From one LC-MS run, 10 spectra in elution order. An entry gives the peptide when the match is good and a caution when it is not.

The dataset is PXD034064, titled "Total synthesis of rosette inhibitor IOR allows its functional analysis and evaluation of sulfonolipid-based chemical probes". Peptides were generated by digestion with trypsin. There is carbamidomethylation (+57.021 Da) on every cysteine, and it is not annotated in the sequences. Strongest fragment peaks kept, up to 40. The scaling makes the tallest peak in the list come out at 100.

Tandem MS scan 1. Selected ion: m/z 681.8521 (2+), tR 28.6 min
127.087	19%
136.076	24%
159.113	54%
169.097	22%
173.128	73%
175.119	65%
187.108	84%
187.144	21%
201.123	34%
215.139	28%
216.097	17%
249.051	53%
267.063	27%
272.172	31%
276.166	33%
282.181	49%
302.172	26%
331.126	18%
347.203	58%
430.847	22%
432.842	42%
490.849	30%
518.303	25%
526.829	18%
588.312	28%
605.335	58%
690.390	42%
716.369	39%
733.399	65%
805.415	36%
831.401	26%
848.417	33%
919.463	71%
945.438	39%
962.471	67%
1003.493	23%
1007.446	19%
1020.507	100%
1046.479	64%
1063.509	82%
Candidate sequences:
  VSITNDQSK[+43.0058]ATR, probability 90%
Error: -0.2 ppm
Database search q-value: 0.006
Species: Echinicola pacifica
Observed mass: 1361.690 Da
Residues the ladder does not order: V1-S2
Peak identities:
127.087	19% <none>
136.076	24% <none>
159.113	54% <a(2)>
169.097	22% <b(2)-H2O>
173.128	73% <internal SI-CO>
175.119	65% <y(1)>
187.108	84% <b(2)>
187.144	21% <internal IT-CO>
201.123	34% <internal SI>
215.139	28% <internal IT>
216.097	17% <internal TN>
249.051	53% <none>
267.063	27% <none>
272.172	31% <none>
276.166	33% <y(2)>
282.181	49% <b(3)-H2O>
302.172	26% <internal SIT>
331.126	18% <internal TND>
347.203	58% <y(3)>
430.847	22% <none>
432.842	42% <none>
490.849	30% <none>
518.303	25% <y(4)>
526.829	18% <none>
588.312	28% <y(5)-NH3>
605.335	58% <y(5)>
690.390	42% <none>
716.369	39% <y(6)-NH3>
733.399	65% <y(6)>
805.415	36% <none>
831.401	26% <y(7)-NH3>
848.417	33% <y(7)>
919.463	71% <none>
945.438	39% <y(8)-NH3>
962.471	67% <y(8)>
1003.493	23% <none>
1007.446	19% <none>
1020.507	100% <none>
1046.479	64% <y(9)-NH3>
1063.509	82% <y(9)>

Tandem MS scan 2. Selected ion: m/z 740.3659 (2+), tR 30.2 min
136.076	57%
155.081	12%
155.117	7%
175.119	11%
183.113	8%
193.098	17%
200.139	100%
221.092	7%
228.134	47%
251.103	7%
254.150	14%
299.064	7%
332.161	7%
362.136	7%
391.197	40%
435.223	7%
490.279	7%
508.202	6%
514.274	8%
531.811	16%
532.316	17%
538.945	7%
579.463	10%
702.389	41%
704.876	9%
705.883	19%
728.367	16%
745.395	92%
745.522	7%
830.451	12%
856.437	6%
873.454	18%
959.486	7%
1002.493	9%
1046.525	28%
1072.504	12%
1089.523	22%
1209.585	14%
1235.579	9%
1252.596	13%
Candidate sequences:
  NLYSEQPSSK[+43.0058]QR, probability 85%
Error: +4.0 ppm
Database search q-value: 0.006
Species: Echinicola pacifica
Observed mass: 1478.717 Da
Residues the ladder does not order: N1-L2, P7-Q11
Peak identities:
136.076	57% <imm. Y>
155.081	12% <none>
155.117	7% <none>
175.119	11% <y(1)>
183.113	8% <none>
193.098	17% <none>
200.139	100% <a(2)>
221.092	7% <none>
228.134	47% <b(2)>
251.103	7% <internal YS>
254.150	14% <none>
299.064	7% <none>
332.161	7% <none>
362.136	7% <none>
391.197	40% <b(3)>
435.223	7% <none>
490.279	7% <none>
508.202	6% <internal YSEQ>
514.274	8% <none>
531.811	16% <none>
532.316	17% <none>
538.945	7% <none>
579.463	10% <none>
702.389	41% <none>
704.876	9% <none>
705.883	19% <none>
728.367	16% <y(6)-NH3>
745.395	92% <y(6)>
745.522	7% <none>
830.451	12% <none>
856.437	6% <none>
873.454	18% <y(7)>
959.486	7% <none>
1002.493	9% <y(8)>
1046.525	28% <none>
1072.504	12% <y(9)-NH3>
1089.523	22% <y(9)>
1209.585	14% <none>
1235.579	9% <none>
1252.596	13% <y(10)>

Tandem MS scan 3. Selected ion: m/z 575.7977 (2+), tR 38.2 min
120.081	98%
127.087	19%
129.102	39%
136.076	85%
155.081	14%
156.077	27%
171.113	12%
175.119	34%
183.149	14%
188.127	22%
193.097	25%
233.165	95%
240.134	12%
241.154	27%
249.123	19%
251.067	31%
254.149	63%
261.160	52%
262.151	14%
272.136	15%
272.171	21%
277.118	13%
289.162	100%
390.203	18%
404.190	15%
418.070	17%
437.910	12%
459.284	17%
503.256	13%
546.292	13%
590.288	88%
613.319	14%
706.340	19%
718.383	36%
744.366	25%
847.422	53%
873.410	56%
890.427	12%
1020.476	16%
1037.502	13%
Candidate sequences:
  IFEK[+43.0058]SVDNR, probability 85%
Error: +2.6 ppm
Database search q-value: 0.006
Species: Echinicola pacifica
Observed mass: 1149.581 Da
Residues the ladder does not order: none
Peak identities:
120.081	98% <imm. F>
127.087	19% <none>
129.102	39% <none>
136.076	85% <none>
155.081	14% <none>
156.077	27% <none>
171.113	12% <none>
175.119	34% <y(1)>
183.149	14% <none>
188.127	22% <none>
193.097	25% <none>
233.165	95% <a(2)>
240.134	12% <none>
241.154	27% <none>
249.123	19% <internal FE-CO>
251.067	31% <none>
254.149	63% <none>
261.160	52% <b(2)>
262.151	14% <none>
272.136	15% <y(2)-NH3>
272.171	21% <none>
277.118	13% <internal FE>
289.162	100% <y(2)>
390.203	18% <b(3)>
404.190	15% <y(3)>
418.070	17% <none>
437.910	12% <none>
459.284	17% <none>
503.256	13% <y(4)>
546.292	13% <none>
590.288	88% <y(5)>
613.319	14% <none>
706.340	19% <none>
718.383	36% <none>
744.366	25% <y(6)-NH3>
847.422	53% <none>
873.410	56% <y(7)-NH3>
890.427	12% <y(7)>
1020.476	16% <y(8)-NH3>
1037.502	13% <y(8)>

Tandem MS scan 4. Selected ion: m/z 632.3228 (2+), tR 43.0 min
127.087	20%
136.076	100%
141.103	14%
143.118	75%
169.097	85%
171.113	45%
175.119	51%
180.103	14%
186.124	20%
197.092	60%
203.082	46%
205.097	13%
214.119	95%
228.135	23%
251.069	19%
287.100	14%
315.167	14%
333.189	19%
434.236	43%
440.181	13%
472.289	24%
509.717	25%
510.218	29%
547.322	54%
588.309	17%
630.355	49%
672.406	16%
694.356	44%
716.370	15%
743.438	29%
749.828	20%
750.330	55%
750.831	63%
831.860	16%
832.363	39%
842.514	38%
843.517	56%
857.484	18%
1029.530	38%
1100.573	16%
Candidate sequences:
  VAGDNLM[+15.9949]ITSAR, probability 99%
Error: +1.7 ppm
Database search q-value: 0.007
Species: Echinicola pacifica
Observed mass: 1262.631 Da
Residues the ladder does not order: V1-A2, D4-L6, S10-A11
Peak identities:
127.087	20% <none>
136.076	100% <none>
141.103	14% <none>
143.118	75% <a(2)>
169.097	85% <none>
171.113	45% <b(2)>
175.119	51% <y(1)>
180.103	14% <none>
186.124	20% <none>
197.092	60% <none>
203.082	46% <none>
205.097	13% <none>
214.119	95% <none>
228.135	23% <b(3)>
251.069	19% <none>
287.100	14% <internal GDN>
315.167	14% <none>
333.189	19% <y(3)>
434.236	43% <y(4)>
440.181	13% <b(5)-NH3>
472.289	24% <none>
509.717	25% <none>
510.218	29% <none>
547.322	54% <y(5)>
588.309	17% <none>
630.355	49% <y(6)-CH4SO>
672.406	16% <none>
694.356	44% <y(6)>
716.370	15% <none>
743.438	29% <y(7)-CH4SO>
749.828	20% <none>
750.330	55% <none>
750.831	63% <none>
831.860	16% <none>
832.363	39% <none>
842.514	38% <none>
843.517	56% <none>
857.484	18% <y(8)-CH4SO>
1029.530	38% <y(10)-CH4SO>
1100.573	16% <y(11)-CH4SO>

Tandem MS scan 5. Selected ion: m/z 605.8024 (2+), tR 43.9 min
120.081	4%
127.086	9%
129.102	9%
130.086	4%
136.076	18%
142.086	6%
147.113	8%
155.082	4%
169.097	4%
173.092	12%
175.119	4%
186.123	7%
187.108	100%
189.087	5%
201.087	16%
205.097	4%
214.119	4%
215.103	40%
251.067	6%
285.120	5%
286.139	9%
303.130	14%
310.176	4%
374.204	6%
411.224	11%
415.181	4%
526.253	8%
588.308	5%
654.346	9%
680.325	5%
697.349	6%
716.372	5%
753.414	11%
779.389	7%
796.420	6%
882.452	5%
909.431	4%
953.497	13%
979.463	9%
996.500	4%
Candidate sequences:
  DVAEVK[+43.0058]DTYK, probability 90%
Error: +2.1 ppm
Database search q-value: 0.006
Observed mass: 1209.590 Da
Residues the ladder does not order: D1-V2
Peak identities:
120.081	4% <none>
127.086	9% <none>
129.102	9% <y(1)-H2O>
130.086	4% <y(1)-NH3>
136.076	18% <imm. Y>
142.086	6% <none>
147.113	8% <y(1)>
155.082	4% <none>
169.097	4% <none>
173.092	12% <internal AE-CO>
175.119	4% <none>
186.123	7% <none>
187.108	100% <a(2)>
189.087	5% <none>
201.087	16% <internal AE>
205.097	4% <none>
214.119	4% <none>
215.103	40% <b(2)>
251.067	6% <none>
285.120	5% <none>
286.139	9% <b(3)>
303.130	14% <none>
310.176	4% <y(2)>
374.204	6% <none>
411.224	11% <y(3)>
415.181	4% <b(4)>
526.253	8% <y(4)>
588.308	5% <none>
654.346	9% <none>
680.325	5% <y(5)-NH3>
697.349	6% <y(5)>
716.372	5% <none>
753.414	11% <none>
779.389	7% <y(6)-NH3>
796.420	6% <y(6)>
882.452	5% <none>
909.431	4% <none>
953.497	13% <none>
979.463	9% <none>
996.500	4% <y(8)>

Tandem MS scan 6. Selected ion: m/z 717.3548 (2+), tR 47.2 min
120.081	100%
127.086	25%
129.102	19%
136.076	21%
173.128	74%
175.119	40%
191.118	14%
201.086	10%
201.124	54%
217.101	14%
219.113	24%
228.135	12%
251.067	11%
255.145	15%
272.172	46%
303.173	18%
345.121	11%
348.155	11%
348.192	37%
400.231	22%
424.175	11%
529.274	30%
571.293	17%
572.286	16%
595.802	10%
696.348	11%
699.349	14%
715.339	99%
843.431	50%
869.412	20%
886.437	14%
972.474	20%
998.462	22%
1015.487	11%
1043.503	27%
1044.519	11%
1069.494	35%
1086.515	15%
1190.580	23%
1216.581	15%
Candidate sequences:
  SLFAEK[+43.0058]GEEQPR, probability 90%
Error: +0.3 ppm
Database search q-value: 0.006
Species: Echinicola pacifica
Observed mass: 1432.695 Da
Residues the ladder does not order: S1-L2, G7-E8
Peak identities:
120.081	100% <imm. F>
127.086	25% <none>
129.102	19% <none>
136.076	21% <none>
173.128	74% <a(2)>
175.119	40% <y(1)>
191.118	14% <internal FA-CO>
201.086	10% <internal AE>
201.124	54% <b(2)>
217.101	14% <none>
219.113	24% <internal FA>
228.135	12% <none>
251.067	11% <none>
255.145	15% <y(2)-NH3>
272.172	46% <y(2)>
303.173	18% <none>
345.121	11% <none>
348.155	11% <internal FAE>
348.192	37% <b(3)>
400.231	22% <y(3)>
424.175	11% <none>
529.274	30% <y(4)>
571.293	17% <none>
572.286	16% <none>
595.802	10% <none>
696.348	11% <none>
699.349	14% <none>
715.339	99% <y(6)>
843.431	50% <none>
869.412	20% <y(7)-NH3>
886.437	14% <y(7)>
972.474	20% <none>
998.462	22% <y(8)-NH3>
1015.487	11% <y(8)>
1043.503	27% <none>
1044.519	11% <none>
1069.494	35% <y(9)-NH3>
1086.515	15% <y(9)>
1190.580	23% <none>
1216.581	15% <none>

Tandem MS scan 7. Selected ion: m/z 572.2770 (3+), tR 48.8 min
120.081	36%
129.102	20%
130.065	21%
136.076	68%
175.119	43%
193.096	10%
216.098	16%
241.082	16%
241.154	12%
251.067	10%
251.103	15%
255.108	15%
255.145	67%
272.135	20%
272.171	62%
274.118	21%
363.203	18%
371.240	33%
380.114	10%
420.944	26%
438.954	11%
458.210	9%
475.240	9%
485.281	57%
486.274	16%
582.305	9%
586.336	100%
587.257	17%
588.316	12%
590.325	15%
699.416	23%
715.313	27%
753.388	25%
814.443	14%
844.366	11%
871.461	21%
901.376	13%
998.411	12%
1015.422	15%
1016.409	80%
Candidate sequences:
  DRWQ[+0.9840]QEGDITNVPR, probability 95%
Error: +1.2 ppm
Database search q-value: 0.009
Species: Echinicola pacifica
Observed mass: 1713.809 Da
Residues the ladder does not order: D1-R2
Peak identities:
120.081	36% <none>
129.102	20% <none>
130.065	21% <none>
136.076	68% <none>
175.119	43% <y(1)>
193.096	10% <none>
216.098	16% <internal TN>
241.082	16% <none>
241.154	12% <none>
251.067	10% <none>
251.103	15% <none>
255.108	15% <b(2)-NH3>
255.145	67% <y(2)-NH3>
272.135	20% <b(2)>
272.171	62% <y(2)>
274.118	21% <none>
363.203	18% <none>
371.240	33% <y(3)>
380.114	10% <none>
420.944	26% <none>
438.954	11% <none>
458.210	9% <b(3)>
475.240	9% <none>
485.281	57% <y(4)>
486.274	16% <none>
582.305	9% <none>
586.336	100% <y(5)>
587.257	17% <b(4)>
588.316	12% <none>
590.325	15% <none>
699.416	23% <y(6)>
715.313	27% <b(5)>
753.388	25% <none>
814.443	14% <y(7)>
844.366	11% <b(6)>
871.461	21% <y(8)>
901.376	13% <b(7)>
998.411	12% <none>
1015.422	15% <none>
1016.409	80% <b(8)>

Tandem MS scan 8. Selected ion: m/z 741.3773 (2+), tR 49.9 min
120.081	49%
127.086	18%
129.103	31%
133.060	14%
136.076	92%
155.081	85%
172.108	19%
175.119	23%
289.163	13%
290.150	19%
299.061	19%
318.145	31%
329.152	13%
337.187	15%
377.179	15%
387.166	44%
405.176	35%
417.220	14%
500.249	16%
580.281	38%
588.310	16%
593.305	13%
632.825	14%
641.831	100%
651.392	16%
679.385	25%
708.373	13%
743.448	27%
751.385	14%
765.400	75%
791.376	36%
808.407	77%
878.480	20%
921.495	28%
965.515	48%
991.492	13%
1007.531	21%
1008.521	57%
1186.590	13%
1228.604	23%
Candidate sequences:
  GVPGYSIGK[+43.0058]YQNR, probability 75%
  [+43.0058]-GVPGYSIGKYQNR, probability 10%
Species: Echinicola pacifica
Observed mass: 1480.740 Da
Peak identities, assuming the first:
120.081	49% <none>
127.086	18% <none>
129.103	31% <a(2)>
133.060	14% <none>
136.076	92% <imm. Y>
155.081	85% <none>
172.108	19% <none>
175.119	23% <y(1)>
289.163	13% <y(2)>
290.150	19% <none>
299.061	19% <none>
318.145	31% <internal PGY>
329.152	13% <none>
337.187	15% <none>
377.179	15% <none>
387.166	44% <none>
405.176	35% <internal PGYS>
417.220	14% <y(3)>
500.249	16% <none>
580.281	38% <y(4)>
588.310	16% <none>
593.305	13% <none>
632.825	14% <none>
641.831	100% <none>
651.392	16% <none>
679.385	25% <none>
708.373	13% <none>
743.448	27% <none>
751.385	14% <y(5)>
765.400	75% <none>
791.376	36% <y(6)-NH3>
808.407	77% <y(6)>
878.480	20% <none>
921.495	28% <y(7)>
965.515	48% <none>
991.492	13% <y(8)-NH3>
1007.531	21% <none>
1008.521	57% <y(8)>
1186.590	13% <none>
1228.604	23% <y(10)>

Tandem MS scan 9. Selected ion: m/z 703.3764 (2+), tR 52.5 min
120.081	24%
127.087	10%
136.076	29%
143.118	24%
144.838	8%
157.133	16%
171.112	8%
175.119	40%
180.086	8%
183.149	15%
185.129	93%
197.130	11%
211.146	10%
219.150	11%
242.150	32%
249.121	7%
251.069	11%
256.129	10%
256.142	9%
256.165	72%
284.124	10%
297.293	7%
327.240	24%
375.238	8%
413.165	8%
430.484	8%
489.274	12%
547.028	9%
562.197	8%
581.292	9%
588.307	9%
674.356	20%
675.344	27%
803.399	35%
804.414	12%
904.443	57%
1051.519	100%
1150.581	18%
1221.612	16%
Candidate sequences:
  IAAVFTQ[+0.9840]GQSNIR, probability 65%
  IAAVFTQGQ[+0.9840]SNIR, probability 30%
Species: Echinicola pacifica
Observed mass: 1404.738 Da
Peak identities, assuming the first:
120.081	24% <imm. F>
127.087	10% <none>
136.076	29% <none>
143.118	24% <internal AV-CO>
144.838	8% <none>
157.133	16% <a(2)>
171.112	8% <internal AV>
175.119	40% <y(1)>
180.086	8% <none>
183.149	15% <none>
185.129	93% <b(2)>
197.130	11% <none>
211.146	10% <none>
219.150	11% <none>
242.150	32% <internal AAV>
249.121	7% <internal FT>
251.069	11% <none>
256.129	10% <none>
256.142	9% <none>
256.165	72% <b(3)>
284.124	10% <none>
297.293	7% <none>
327.240	24% <none>
375.238	8% <none>
413.165	8% <none>
430.484	8% <none>
489.274	12% <y(4)>
547.028	9% <none>
562.197	8% <none>
581.292	9% <none>
588.307	9% <none>
674.356	20% <y(6)>
675.344	27% <none>
803.399	35% <y(7)>
804.414	12% <none>
904.443	57% <y(8)>
1051.519	100% <y(9)>
1150.581	18% <y(10)>
1221.612	16% <y(11)>

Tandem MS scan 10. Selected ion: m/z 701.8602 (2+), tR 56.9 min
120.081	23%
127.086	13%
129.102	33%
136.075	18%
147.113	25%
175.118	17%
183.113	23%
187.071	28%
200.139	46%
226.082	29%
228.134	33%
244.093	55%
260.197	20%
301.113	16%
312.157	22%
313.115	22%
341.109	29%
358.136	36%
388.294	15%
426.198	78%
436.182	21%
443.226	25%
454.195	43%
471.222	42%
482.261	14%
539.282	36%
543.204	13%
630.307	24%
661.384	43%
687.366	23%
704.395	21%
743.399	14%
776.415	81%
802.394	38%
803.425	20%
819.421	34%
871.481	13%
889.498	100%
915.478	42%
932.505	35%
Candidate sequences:
  GGENLLDASDK[+43.0058]IK, probability 55%
Observed mass: 1401.706 Da
Peak identities:
120.081	23% <none>
127.086	13% <none>
129.102	33% <y(1)-H2O>
136.075	18% <none>
147.113	25% <y(1)>
175.118	17% <none>
183.113	23% <none>
187.071	28% <none>
200.139	46% <none>
226.082	29% <b(3)-H2O>
228.134	33% <none>
244.093	55% <b(3)>
260.197	20% <y(2)>
301.113	16% <internal GEN>
312.157	22% <none>
313.115	22% <none>
341.109	29% <b(4)-NH3>
358.136	36% <b(4)>
388.294	15% <none>
426.198	78% <none>
436.182	21% <none>
443.226	25% <a(5)>
454.195	43% <b(5)-NH3>
471.222	42% <b(5)>
482.261	14% <none>
539.282	36% <none>
543.204	13% <none>
630.307	24% <none>
661.384	43% <none>
687.366	23% <y(6)-NH3>
704.395	21% <y(6)>
743.399	14% <none>
776.415	81% <none>
802.394	38% <y(7)-NH3>
803.425	20% <none>
819.421	34% <y(7)>
871.481	13% <none>
889.498	100% <none>
915.478	42% <y(8)-NH3>
932.505	35% <y(8)>